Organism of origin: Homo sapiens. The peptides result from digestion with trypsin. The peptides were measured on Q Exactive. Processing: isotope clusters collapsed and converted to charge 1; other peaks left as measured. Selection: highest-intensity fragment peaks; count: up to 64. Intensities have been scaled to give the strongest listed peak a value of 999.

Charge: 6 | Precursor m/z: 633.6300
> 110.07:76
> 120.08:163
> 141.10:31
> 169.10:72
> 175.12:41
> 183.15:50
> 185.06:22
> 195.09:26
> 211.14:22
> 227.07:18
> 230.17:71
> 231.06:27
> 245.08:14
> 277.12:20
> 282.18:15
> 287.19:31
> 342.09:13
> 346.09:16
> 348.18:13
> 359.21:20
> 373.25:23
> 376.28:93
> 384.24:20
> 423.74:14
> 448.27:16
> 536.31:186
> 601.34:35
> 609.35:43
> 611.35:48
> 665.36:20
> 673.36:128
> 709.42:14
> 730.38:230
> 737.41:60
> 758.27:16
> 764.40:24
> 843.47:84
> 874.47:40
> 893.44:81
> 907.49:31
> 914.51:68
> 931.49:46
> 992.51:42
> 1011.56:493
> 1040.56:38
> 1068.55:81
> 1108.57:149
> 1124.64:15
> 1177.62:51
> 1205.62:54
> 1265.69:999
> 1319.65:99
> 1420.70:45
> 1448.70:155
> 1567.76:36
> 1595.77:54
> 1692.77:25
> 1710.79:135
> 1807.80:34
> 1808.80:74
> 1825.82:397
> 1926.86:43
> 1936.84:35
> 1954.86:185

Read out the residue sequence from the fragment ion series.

The neutral mass of the precursor (m/z 633.6300, 6+) is 3795.736 Da.

y ladder, read from the C-terminal end, beginning with water plus a proton (19.018):
y1 376.28: +357.26 = K(+229.16)
y2 536.31: +160.03 = C(+57.02)
y3 673.36: +137.05 = H
y4 730.38: +57.02 = G
y5 843.47: +113.09 = L/I
y6 914.51: +71.04 = A
y7 1011.56: +97.05 = P
y8 1124.64: +113.08 = L/I
From the last y ion up to MH+: 2672.10 = an open gap

Starting from a proton (1.007), the b series reads from the N-terminus:
b1 287.19: +286.18 = G with the terminal +229.16
b2 384.24: +97.05 = P
b4 609.35: +225.11 = possibly P + Q
b5 737.41: +128.06 = Q
b6 874.47: +137.06 = H
b7 931.49: +57.02 = G
b8 1068.55: +137.06 = H
b9 1205.62: +137.07 = H
b10 1319.65: +114.03 = N
b11 1448.70: +129.05 = E
b12 1595.77: +147.07 = F
b13 1710.79: +115.02 = D
b14 1825.82: +115.03 = D
b15 1954.86: +129.04 = E

Given the precursor mass, the b ion at 1954.86 and the y ion at 1124.64 break bonds that are 718.25 apart: an open gap

Combined: (tmt)-GP<225.11>QHGHHNEFDDE<718.25>LPALGHC(cam)K(tmt). These steps give only the mass of each gap. L = Leu or Ile.

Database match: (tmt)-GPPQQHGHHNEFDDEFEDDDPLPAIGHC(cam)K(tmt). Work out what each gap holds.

Gap 225.11 -> PQ (225.111)
Gap 718.25 -> FEDDDP (718.245)
Total: 3795.738 Da calculated, 3795.736 Da from the precursor.

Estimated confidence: 99%
Fragment assignments: 110.07 = imm(H), 120.08 = imm(F), 141.10 = int. PA-CO, 169.10 = int. PA, 183.15 = int. PL-CO, 195.09 = int. HG, 211.14 = int. PL, 227.07 = int. DE-H2O, 230.17 = whole tag, 231.06 = int. DD, 245.08 = int. DE, 277.12 = int. EF, 282.18 = int. LPA, 287.19 = b1, 346.09 = int. DDD, 376.28 = y1, 384.24 = b2, 536.31 = y2, 609.35 = b4, 611.35 = y9²⁺, 673.36 = y3, 709.42 = a5, 730.38 = y4, 737.41 = b5, 843.47 = y5, 874.47 = b6, 914.51 = y6, 931.49 = b7, 1011.56 = y7, 1040.56 = a8, 1068.55 = b8, 1124.64 = y8, 1177.62 = a9, 1205.62 = b9, 1319.65 = b10, 1420.70 = a11, 1448.70 = b11, 1567.76 = a12, 1595.77 = b12, 1692.77 = b13-H2O, 1710.79 = b13, 1807.80 = b14-H2O, 1808.80 = b14-NH3, 1825.82 = b14, 1926.86 = a15, 1936.84 = b15-H2O, 1954.86 = b15